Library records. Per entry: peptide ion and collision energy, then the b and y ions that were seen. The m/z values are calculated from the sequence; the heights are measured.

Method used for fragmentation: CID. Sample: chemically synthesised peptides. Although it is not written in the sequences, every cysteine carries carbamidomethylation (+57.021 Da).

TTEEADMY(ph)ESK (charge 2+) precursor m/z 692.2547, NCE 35
203.103, 4 b2
234.145, 7 y2
332.145, 6 b3
363.187, 11 y3
369.132, 2 y5++
426.646, 9 y6++
461.188, 19 b4
462.164, 13 y7++
532.225, 16 b5
591.207, 45 y9++
606.217, 55 y4
641.731, 24 y10++
647.252, 31 b6
737.258, 50 y5
778.292, 18 b7
852.284, 100 y6
923.322, 91 y7
1021.322, 8 b8
1052.364, 61 y8
1150.365, 15 b9
1181.407, 55 y9
1237.397, 12 b10
1282.454, 1 y10

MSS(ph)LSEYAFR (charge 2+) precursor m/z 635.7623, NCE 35
219.080, 7 b2
322.187, 21 y2
386.078, 7 b3
393.224, 30 y3
443.227, 1 y7++
499.162, 3 b4
526.726, 2 y8++
556.288, 45 y4
570.242, 16 y9++
586.194, 100 b5
685.330, 33 y5
715.237, 6 b6
772.362, 86 y6
878.300, 2 b7
885.446, 13 y7
949.337, 2 b8
1052.445, 20 y8
1096.406, 2 b9
1139.477, 9 y9

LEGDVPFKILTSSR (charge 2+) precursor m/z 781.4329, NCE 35
243.134, 2 b2
300.155, 1 b3
349.183, 2 y3
415.182, 8 b4
443.737, 1 b8++
450.231, 7 y4
514.251, 5 b5
524.811, 15 y9++
563.315, 18 y5
574.345, 23 y10++
631.859, 3 y11++
650.861, 2 b12++
660.370, 37 y12++
676.399, 14 y6
724.891, 11 y13++
758.372, 3 b7
804.494, 6 y7
886.467, 2 b8
951.562, 6 y8
999.551, 5 b9
1048.615, 100 y9
1112.635, 3 b10
1147.683, 7 y10
1213.683, 1 b11
1319.732, 4 y12